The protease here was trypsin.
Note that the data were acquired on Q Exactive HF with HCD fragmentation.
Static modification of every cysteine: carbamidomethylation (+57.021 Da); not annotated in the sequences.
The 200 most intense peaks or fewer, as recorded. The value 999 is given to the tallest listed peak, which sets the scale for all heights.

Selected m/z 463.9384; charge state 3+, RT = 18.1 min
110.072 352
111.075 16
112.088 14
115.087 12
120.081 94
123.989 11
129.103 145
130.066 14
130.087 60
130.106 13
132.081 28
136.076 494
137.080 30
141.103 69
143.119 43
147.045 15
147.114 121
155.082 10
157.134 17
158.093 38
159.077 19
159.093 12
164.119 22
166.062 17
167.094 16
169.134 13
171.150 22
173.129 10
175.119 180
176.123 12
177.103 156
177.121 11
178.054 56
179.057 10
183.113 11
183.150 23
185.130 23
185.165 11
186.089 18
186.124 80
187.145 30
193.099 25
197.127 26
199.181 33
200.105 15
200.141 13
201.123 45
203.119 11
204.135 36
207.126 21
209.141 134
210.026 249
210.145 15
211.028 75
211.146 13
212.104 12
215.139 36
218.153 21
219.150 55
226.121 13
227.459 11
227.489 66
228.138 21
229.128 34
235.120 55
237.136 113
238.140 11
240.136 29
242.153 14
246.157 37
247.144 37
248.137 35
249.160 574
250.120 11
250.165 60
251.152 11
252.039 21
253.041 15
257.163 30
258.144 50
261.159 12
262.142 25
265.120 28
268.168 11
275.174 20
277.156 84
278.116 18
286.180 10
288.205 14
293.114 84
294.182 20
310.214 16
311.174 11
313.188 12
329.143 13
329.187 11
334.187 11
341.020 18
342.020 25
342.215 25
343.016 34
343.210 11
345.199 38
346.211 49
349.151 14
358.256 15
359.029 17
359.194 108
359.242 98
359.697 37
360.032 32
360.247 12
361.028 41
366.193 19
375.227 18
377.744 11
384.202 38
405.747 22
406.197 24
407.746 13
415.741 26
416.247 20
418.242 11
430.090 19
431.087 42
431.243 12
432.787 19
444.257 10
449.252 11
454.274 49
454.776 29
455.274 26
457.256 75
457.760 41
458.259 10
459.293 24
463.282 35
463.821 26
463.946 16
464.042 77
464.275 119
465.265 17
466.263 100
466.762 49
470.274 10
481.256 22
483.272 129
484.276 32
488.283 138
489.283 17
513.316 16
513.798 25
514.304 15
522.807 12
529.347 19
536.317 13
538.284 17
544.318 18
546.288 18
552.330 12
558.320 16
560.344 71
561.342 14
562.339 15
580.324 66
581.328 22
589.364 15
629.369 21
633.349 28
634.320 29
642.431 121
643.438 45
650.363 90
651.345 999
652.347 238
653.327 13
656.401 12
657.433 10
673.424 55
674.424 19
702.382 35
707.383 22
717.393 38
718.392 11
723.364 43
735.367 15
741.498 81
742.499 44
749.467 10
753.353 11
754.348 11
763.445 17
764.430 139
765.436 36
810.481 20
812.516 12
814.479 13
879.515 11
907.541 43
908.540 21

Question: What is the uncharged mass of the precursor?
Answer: 1388.793 Da, from (m/z − 1.00728) × 3.

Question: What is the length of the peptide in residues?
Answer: Its length is 12 residues.

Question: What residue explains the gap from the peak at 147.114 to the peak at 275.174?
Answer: The gap comes to 128.060. The residue that fits is glutamine (Q), residue mass 128.059.

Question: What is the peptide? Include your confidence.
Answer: HVFVPHITIAQK (99%)

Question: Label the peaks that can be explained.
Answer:
m/z 147.114: y1
m/z 275.174: y2
m/z 346.211: y3
m/z 459.293: y4
m/z 560.344: y5
m/z 673.424: y6
m/z 810.481: y7
m/z 405.747: y7++
m/z 907.541: y8
m/z 454.274: y8++
m/z 237.136: b2
m/z 384.202: b3
m/z 483.272: b4
m/z 580.324: b5
m/z 717.393: b6
m/z 359.194: b6++
m/z 415.741: b7++
m/z 466.263: b8++
m/z 522.807: b9++
m/z 558.320: b10++
m/z 129.103: y1-H2O
m/z 130.087: y1-NH3
m/z 257.163: y2-H2O
m/z 258.144: y2-NH3
m/z 329.187: y3-NH3
m/z 656.401: y6-NH3
m/z 366.193: b3-H2O
m/z 457.256: b8-H2O++
m/z 513.798: b9-H2O++
m/z 209.141: a2
m/z 552.330: a5
m/z 313.188: internal-IAQ
m/z 334.187: internal-VPH
m/z 449.252: internal-PHIT
m/z 481.256: internal-FVPH
m/z 562.339: internal-PHITI
m/z 110.072: imm. H
m/z 120.081: imm. F
m/z 111.075: imm. H isotope
m/z 130.106: y1-H2O isotope
m/z 210.145: a2 isotope
m/z 238.140: b2 isotope
m/z 359.697: b6++ isotope
m/z 416.247: b7++ isotope
m/z 454.776: y8++ isotope
m/z 455.274: y8++ 2nd isotope
m/z 457.760: b8-H2O++ isotope
m/z 458.259: b8-H2O++ 2nd isotope
m/z 466.762: b8++ isotope
m/z 484.276: b4 isotope
m/z 514.304: b9-H2O++ isotope
m/z 581.328: b5 isotope
m/z 674.424: y6 isotope
m/z 718.392: b6 isotope
m/z 908.540: y8 isotope

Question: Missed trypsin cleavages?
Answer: Missed sites: 0.